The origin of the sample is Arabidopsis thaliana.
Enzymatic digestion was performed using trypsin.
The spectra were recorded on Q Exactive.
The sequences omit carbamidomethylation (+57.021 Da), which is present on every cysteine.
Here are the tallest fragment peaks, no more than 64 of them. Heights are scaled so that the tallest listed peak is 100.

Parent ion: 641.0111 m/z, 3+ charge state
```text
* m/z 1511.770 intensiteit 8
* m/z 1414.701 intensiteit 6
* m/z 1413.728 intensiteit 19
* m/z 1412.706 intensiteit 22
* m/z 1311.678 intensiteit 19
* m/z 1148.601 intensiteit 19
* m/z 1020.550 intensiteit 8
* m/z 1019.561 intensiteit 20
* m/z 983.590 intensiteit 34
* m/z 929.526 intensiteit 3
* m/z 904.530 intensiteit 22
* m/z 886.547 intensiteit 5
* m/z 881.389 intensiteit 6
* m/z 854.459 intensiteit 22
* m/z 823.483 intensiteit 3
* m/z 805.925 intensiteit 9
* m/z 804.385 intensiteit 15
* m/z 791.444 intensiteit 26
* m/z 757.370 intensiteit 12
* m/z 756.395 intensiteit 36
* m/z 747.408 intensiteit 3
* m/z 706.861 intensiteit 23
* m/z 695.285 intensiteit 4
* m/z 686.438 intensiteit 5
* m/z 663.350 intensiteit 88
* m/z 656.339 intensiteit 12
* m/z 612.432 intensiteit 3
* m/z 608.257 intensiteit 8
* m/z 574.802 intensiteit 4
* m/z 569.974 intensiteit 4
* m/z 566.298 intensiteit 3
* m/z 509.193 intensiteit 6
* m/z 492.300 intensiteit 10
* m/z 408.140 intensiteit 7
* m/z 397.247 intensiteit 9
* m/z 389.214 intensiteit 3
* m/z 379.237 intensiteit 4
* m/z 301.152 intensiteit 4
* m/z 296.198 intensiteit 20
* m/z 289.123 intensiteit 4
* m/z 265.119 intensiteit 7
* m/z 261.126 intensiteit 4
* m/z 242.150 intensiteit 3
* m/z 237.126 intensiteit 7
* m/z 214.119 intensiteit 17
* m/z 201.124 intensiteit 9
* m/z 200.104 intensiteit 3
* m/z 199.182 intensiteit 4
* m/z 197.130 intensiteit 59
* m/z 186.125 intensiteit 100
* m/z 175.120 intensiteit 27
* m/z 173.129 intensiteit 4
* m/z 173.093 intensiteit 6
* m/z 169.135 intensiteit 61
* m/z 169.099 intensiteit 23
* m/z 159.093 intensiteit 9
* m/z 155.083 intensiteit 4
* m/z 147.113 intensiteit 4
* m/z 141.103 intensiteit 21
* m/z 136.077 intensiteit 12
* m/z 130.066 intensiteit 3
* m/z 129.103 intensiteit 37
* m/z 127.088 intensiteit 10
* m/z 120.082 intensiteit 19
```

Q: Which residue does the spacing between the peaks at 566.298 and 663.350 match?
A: The separation is 97.052, consistent with proline (P) at residue mass 97.053.

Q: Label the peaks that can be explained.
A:
| m/z | ion |
|---|---|
| 175.120 | y1 |
| 566.298 | y4 |
| 663.350 | y5 |
| 791.444 | y6 |
| 904.530 | y7 |
| 1019.561 | y8 |
| 1148.601 | y9 |
| 574.802 | y9^2 |
| 1311.678 | y10 |
| 656.339 | y10^2 |
| 1412.706 | y11 |
| 706.861 | y11^2 |
| 1511.770 | y12 |
| 756.395 | y12^2 |
| 805.925 | y13^2 |
| 854.459 | y14^2 |
| 569.974 | y14^3 |
| 214.119 | b2 |
| 186.125 | a2 |
| 169.135 | internal VP-CO |
| 173.129 | internal VT-CO |
| 197.130 | internal VP |
| 201.124 | internal VT |
| 237.126 | internal TY-CO |
| 261.126 | internal PY |
| 265.119 | internal TY |
| 296.198 | internal VPV |
| 397.247 | internal PVVT |
| 408.140 | internal YED |
| 509.193 | internal TYED |
| 136.077 | Y immonium |

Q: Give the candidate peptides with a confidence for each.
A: NVPVVTYEDIKPYIDR
Est. probability: 0.99